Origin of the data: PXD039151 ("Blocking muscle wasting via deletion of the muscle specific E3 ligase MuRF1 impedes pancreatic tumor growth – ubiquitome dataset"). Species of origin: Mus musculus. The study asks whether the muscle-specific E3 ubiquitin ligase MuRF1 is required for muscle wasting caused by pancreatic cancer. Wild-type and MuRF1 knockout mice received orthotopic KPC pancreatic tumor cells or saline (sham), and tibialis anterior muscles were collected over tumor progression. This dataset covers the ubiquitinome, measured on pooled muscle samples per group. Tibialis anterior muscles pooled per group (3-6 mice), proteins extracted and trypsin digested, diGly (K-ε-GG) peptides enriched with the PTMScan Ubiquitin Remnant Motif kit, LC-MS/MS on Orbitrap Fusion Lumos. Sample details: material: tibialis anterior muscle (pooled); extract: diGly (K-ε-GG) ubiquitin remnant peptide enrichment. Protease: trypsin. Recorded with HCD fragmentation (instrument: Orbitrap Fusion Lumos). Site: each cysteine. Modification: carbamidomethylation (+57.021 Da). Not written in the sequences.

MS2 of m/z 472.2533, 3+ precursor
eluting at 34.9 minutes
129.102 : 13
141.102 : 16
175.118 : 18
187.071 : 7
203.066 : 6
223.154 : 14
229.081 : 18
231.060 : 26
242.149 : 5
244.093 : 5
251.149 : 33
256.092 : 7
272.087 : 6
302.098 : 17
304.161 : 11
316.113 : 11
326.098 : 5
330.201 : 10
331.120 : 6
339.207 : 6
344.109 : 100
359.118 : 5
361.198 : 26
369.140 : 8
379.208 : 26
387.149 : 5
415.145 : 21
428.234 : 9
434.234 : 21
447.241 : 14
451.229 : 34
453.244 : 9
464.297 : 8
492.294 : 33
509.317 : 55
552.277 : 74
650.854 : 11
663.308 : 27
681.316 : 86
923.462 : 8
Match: HLQLK[+114.0429]ETFER - very strong, 99%
Modifications: a diglycine remnant of ubiquitin on K5 | Chemical formula: C62H99N19O19 | Calculated mass: 1413.7365 Da | Mass error: +1.1 ppm | Bond coverage: 8 of 9 | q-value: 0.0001 | From protein: Myosin-binding protein C, slow-type (Mybpc1, A0A571BEN1) | Residues: 96-105 | Protein's organism: Mus musculus | Measured neutral mass: 1413.738 Da | Order not shown by the fragments: H1-L2
Identified fragments: y1 (175.118), y2 (304.161), y3 (451.229), y4 (552.277), y5 (681.316), y6 (923.462), b2 (251.149), b3 (379.208), b4 (492.294), y5-H2O (663.308), b3-H2O (361.198), a2 (223.154), a4 (464.297), internal LQ (242.149)